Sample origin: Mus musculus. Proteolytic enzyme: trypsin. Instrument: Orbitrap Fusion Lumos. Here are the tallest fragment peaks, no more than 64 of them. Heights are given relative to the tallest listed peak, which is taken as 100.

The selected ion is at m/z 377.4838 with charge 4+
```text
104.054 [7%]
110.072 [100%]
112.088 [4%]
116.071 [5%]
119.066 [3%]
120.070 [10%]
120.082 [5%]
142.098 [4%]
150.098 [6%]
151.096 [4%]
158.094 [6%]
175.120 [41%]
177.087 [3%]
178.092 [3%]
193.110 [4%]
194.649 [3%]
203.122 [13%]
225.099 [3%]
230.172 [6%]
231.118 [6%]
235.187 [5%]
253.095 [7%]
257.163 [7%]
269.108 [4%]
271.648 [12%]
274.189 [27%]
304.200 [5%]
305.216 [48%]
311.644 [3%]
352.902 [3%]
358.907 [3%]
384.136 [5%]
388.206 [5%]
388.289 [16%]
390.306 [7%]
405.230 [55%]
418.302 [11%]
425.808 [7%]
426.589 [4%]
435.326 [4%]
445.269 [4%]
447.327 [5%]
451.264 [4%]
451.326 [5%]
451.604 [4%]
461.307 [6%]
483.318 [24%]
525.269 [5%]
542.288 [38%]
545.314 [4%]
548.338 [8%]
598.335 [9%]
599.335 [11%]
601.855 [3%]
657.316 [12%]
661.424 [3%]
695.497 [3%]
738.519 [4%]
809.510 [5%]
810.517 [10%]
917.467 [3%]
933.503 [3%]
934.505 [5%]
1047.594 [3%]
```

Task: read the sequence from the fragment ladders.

Precursor (4+) at m/z 377.4838: neutral mass 1505.906 Da.

y series, C-terminal end first, starting from the mass of water plus a proton (19.018):
y1 175.120: +156.102 = R
y2 274.189: +99.069 = V
y3 405.230: +131.041 = M
y4 542.288: +137.058 = H
y5 657.316: +115.028 = D
MH+ exceeds the last y ion by 849.60, corresponding to a gap that may be K(+304.21) + L/I, after taking off the terminal +304.21 (this step gives no order)

Putting the steps together: [849.60]DHMVR. This is not a full sequence.

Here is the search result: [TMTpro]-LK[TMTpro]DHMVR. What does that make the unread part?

The gap of 849.60 is [TMTpro]-LK[TMTpro], calculated 849.593.
Total: 1505.900 Da calculated, 1505.906 Da from the precursor.

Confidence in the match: 99%
Identified fragments:
104.054 imm. M
110.072 imm. H
112.088 imm. R-17
158.094 y1-17
175.120 y1
203.122 internal MV-28
225.099 internal DH-28
231.118 internal MV
253.095 internal DH
257.163 y2-17
269.108 internal HM
271.648 y4(2+)
274.189 y2
305.216 tag ion
384.136 internal DHM
388.206 y3-17
390.306 a1
405.230 y3
418.302 b1
425.808 b2(2+)
483.318 b3(2+)
542.288 y4
545.314 y6(2+)
548.338 internal K[TMTpro]D
657.316 y5